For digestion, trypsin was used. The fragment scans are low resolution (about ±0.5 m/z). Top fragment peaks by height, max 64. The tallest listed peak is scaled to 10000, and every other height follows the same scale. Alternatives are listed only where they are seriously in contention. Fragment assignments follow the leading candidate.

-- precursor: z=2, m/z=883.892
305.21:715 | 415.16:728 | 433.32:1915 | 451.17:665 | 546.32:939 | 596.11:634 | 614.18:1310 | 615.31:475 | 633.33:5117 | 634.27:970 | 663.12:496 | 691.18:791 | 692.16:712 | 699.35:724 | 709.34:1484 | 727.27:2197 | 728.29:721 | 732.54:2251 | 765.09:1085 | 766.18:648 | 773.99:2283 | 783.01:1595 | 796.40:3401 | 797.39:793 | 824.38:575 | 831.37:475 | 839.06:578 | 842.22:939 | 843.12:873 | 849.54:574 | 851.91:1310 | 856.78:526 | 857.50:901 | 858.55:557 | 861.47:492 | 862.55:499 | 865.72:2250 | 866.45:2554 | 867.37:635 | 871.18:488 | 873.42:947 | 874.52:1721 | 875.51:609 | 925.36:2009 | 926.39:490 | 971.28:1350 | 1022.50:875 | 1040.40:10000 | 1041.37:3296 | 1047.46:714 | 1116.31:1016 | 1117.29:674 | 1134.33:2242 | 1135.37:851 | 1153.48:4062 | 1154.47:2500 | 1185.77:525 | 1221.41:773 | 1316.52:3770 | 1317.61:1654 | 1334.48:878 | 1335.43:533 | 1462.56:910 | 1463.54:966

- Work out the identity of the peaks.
  305.21 is y3 +SAK, 433.32 is y4 +Q, 546.32 is y5 +I, 633.33 is y6 +S, 796.40 is y7 +Y, 925.36 is y8 +E, 1040.40 is y9 +D, 1153.48 is y10 +I, 1316.52 is y11 +Y, 1463.54 is y12 +M(+15.99), 732.54 is y12^2+, 783.01 is y13^2+ +T, 451.17 is b4, 614.18 is b5 +Y, 727.27 is b6 +I, 842.22 is b7 +D, 971.28 is b8 +E, 1134.33 is b9 +Y, 1221.41 is b10 +S, 1334.48 is b11 +I, 1462.56 is b12 +Q, 415.16 is y4-H2O, 773.99 is y13-H2O^2+, 596.11 is b5-H2O, 709.34 is b6-H2O, 1116.31 is b9-H2O, 699.35 is a6, 634.27 is y6 isotope, 728.29 is b6 isotope, 797.39 is y7 isotope, 926.39 is y8 isotope, 1041.37 is y9 isotope, 1117.29 is b9-H2O isotope, 1135.37 is b9 isotope, 1154.47 is y10 isotope, 1317.61 is y11 isotope, 1335.43 is b11 isotope

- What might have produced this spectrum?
  DSTM(+15.99)YIDEYSIQSAK
How sure: very strong, 99%
Other possibilities: none close